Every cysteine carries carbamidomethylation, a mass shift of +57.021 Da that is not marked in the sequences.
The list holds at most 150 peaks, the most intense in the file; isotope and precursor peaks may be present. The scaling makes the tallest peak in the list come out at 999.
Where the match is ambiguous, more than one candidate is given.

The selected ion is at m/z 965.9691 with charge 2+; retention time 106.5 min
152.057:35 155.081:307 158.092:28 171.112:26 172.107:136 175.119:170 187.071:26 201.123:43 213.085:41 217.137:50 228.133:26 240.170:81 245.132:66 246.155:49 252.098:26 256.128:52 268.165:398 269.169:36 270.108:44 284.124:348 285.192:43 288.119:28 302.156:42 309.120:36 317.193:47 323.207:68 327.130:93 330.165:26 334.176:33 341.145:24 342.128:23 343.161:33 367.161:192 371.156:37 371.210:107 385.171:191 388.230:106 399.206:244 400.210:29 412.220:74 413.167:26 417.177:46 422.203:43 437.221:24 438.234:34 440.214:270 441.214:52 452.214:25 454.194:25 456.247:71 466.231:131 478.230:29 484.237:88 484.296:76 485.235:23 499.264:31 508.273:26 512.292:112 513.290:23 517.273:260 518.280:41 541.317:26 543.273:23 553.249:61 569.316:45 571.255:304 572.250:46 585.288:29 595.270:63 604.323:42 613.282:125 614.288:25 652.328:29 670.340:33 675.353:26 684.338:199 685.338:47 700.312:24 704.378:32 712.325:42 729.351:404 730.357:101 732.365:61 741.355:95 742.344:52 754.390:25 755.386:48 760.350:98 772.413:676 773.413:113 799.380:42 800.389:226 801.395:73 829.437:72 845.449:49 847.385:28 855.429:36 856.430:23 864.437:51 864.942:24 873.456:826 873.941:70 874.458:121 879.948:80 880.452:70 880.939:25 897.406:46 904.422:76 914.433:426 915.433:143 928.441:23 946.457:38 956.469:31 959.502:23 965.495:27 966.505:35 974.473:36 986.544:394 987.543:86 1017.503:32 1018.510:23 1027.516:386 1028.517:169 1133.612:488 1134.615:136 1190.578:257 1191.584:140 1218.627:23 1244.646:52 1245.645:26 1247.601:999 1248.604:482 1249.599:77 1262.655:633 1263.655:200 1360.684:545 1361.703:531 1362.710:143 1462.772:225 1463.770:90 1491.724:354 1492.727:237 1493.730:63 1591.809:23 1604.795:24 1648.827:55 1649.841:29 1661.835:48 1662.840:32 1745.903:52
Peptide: GDPGLMLGYLNAPDEAAAR
Assignment confidence: high
Could also be: none found
Modifications: none
Elemental formula: C83H131N23O28S
Calculated mass: 1929.9255 Da
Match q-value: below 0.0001
Order not shown by the fragments: G1-D2, P13-D14
Peak annotations:
internal PG	155.081
y1-NH3	158.092
internal GL	171.112
y1	175.119
internal DP	213.085
internal LM-CO	217.137
internal LN	228.133
internal LM	245.132
y2	246.155
b3-H2O	252.098
internal PGL	268.165
internal PGL isotope	269.169
b3	270.108
internal APD	284.124
b4-H2O	309.120
y3	317.193
b4	327.130
internal LGY	334.176
internal PDE	342.128
internal EAAA	343.161
y4	388.230
internal PGLM	399.206
internal PGLM isotope	400.210
a5	412.220
internal APDE	413.167
b5-H2O	422.203
b5	440.214
b5 isotope	441.214
y5-H2O	499.264
internal PGLML	512.292
y5	517.273
y5 isotope	518.280
b6-H2O	553.249
b6	571.255
b7	684.338
b7 isotope	685.338
y7-NH3	712.325
y7	729.351
y7 isotope	730.357
b8	741.355
y8	800.389
y8 isotope	801.395
y17++	879.948
y17++ isotope	880.452
y9-NH3	897.406
b9	904.422
y9	914.433
y9 isotope	915.433
b10	1017.503
b10 isotope	1018.510
y10	1027.516
y10 isotope	1028.517
y11	1190.578
y11 isotope	1191.584
y12	1247.601
y12 isotope	1248.604
y12 2nd isotope	1249.599
y13	1360.684
y14	1491.724
y14 isotope	1492.727
y14 2nd isotope	1493.730
y15	1604.795
y16	1661.835
y16 isotope	1662.840
Probable second peptide in the scan: VSPGETVEFITPAGGAMLR, charge 2, m/z 966.50; its peaks: y6 604.323, b7 670.340, y8 772.413, b8 799.380, y9 873.456, b9 946.457, y10 986.544, y11 1133.612, y12 1262.655, y14 1462.772, y15 1591.809, y16 1648.827

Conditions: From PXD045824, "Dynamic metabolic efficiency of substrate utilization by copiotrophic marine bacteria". The study covers Alteromonas macleodii and Ruegeria pomeroyi DSS-3. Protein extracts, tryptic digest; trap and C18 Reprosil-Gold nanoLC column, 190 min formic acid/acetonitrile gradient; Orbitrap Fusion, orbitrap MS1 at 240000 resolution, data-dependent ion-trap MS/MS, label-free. The sample: strain: DSS-3; material: cells; medium: glucose + acetate. Proteins were cut into peptides with trypsin. Instrument of acquisition: Orbitrap Fusion.